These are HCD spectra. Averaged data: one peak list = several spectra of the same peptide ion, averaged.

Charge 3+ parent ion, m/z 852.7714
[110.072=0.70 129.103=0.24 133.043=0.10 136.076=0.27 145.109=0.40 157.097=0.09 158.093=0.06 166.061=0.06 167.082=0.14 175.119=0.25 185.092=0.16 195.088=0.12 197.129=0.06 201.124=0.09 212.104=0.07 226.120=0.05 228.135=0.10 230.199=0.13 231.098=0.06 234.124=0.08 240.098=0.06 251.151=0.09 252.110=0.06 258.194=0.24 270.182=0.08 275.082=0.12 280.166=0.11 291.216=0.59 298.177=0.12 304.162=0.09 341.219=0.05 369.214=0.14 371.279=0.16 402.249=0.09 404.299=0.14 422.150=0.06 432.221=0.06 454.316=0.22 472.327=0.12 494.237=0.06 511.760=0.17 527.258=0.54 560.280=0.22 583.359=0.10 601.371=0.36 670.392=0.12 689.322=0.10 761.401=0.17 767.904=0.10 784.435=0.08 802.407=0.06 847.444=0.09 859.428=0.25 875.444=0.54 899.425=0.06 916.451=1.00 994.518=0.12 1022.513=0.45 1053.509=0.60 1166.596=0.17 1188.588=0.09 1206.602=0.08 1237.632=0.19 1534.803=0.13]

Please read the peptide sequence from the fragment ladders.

Since the precursor at m/z 852.7714 has charge 3+, its neutral mass is 2555.292 Da.

y ions read from the C-terminal end; the starting point is water plus a proton (19.018):
y1 175.119: +156.101 = R
y2 304.162: +129.043 = E
y3 432.221: +128.059 = Q
y4 560.280: +128.059 = Q
y5 689.322: +129.042 = E
y6 802.407: +113.085 = L/I
y7 859.428: +57.021 = G
y8 916.451: +57.023 = G
y9 1053.509: +137.058 = H
y10 1166.596: +113.087 = L/I
y11 1237.632: +71.036 = A
y 1534.803: +297.171 = a gap that this step does not resolve
How far from the last y ion to MH+? 1021.50 = a gap that this step does not resolve

b series, N-terminal residue first, counted from a proton (1.007):
b1 258.194: +257.187 = L/I with the terminal +144.10
b2 371.279: +113.085 = L/I
b3 472.327: +101.048 = T
b4 601.371: +129.044 = E
b 761.401: +160.030 = a gap consistent with C + G
b 875.444: +114.043 = N
b 1022.513: +147.069 = F
b 1206.602: +184.089 = a gap consistent with P + S

Between the cleavages of b 1206.602 and y 1237.632, by the precursor mass: 113.07 = L/I

Partial sequence: (itraq4)-LLTE[gap 160.030]NF[gap 184.089]LALHGGLEQQER. I and L are not distinguished.

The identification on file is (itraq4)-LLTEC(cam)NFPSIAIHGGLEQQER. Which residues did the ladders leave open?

160.030 = C(cam) (calculated 160.031)
184.089 = PS (calculated 184.085)
Total: 2555.292 Da calculated, 2555.292 Da from the precursor.

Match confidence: confident, 99%
Fragment annotation: y1 (175.119) | y2 (304.162) | y3 (432.221) | y4 (560.280) | y5 (689.322) | y6 (802.407) | y7 (859.428) | y8 (916.451) | y9 (1053.509) | y9^2+ (527.258) | y10 (1166.596) | y11 (1237.632) | y14 (1534.803) | y14^2+ (767.904) | b1 (258.194) | b2 (371.279) | b3 (472.327) | b4 (601.371) | b5 (761.401) | b6 (875.444) | b7 (1022.513) | b9 (1206.602) | y1-NH3 (158.093) | y8-NH3 (899.425) | b3-H2O (454.316) | b4-H2O (583.359) | b9-H2O (1188.588) | a1 (230.199) | a6 (847.444) | a7 (994.518) | PS-CO internal (157.097) | PS-H2O internal (167.082) | PS internal (185.092) | HG internal (195.088) | SI internal (201.124) | GGL internal (228.135) | TE internal (231.098) | IH internal (251.151) | HGG internal (252.110) | C(cam)N internal (275.082) | PSI-H2O internal (280.166) | PSI internal (298.177) | PSIA internal (369.214) | C(cam)NF internal (422.150) | imm H (110.072) | imm C(cam) (133.043) | tag ion (145.109)